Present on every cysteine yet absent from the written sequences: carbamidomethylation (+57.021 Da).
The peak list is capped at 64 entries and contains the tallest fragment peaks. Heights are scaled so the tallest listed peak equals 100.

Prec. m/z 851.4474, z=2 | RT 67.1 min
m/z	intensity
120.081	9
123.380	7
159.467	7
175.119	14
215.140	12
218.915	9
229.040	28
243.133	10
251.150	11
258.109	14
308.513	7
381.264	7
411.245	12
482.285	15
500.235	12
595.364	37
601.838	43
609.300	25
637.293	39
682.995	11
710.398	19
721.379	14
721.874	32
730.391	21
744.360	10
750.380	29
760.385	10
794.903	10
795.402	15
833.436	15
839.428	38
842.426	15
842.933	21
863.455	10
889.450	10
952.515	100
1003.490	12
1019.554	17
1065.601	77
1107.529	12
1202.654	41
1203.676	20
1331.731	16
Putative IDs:
  LEQEHLLEDIAHVR (confidence 0.99)
Chemical formula: C74H120N22O24
Precursor mass error: -2.5 ppm
Intensity explained: 78%
Bonds covered: 12 of 13
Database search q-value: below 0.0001
Measured neutral mass: 1700.880 Da
Order not fixed by the main ion series: H12-V13
Ions assigned:
175.119  y1
411.245  y3
482.285  y4
595.364  y5
710.398  y6
839.428  y7
952.515  y8
1065.601  y9
1202.654  y10
601.838  y10 2+
1331.731  y11
730.391  y12 2+
794.903  y13 2+
243.133  b2
500.235  b4
637.293  b5
750.380  b6
863.455  b7
1107.529  b9
721.379  y12-H2O 2+
721.874  y12-NH3 2+
215.140  a2
609.300  a5
842.933  parent-NH3 2+
251.150  HL internal
258.109  EQ internal
795.402  y13 2+ 13C

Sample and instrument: Taxon: Homo sapiens. Sample conditions: material: frontal cortex; clinical group: Alzheimer's disease. Protein digestion was performed with trypsin. Precursors were fragmented using HCD; instrument: Orbitrap Eclipse.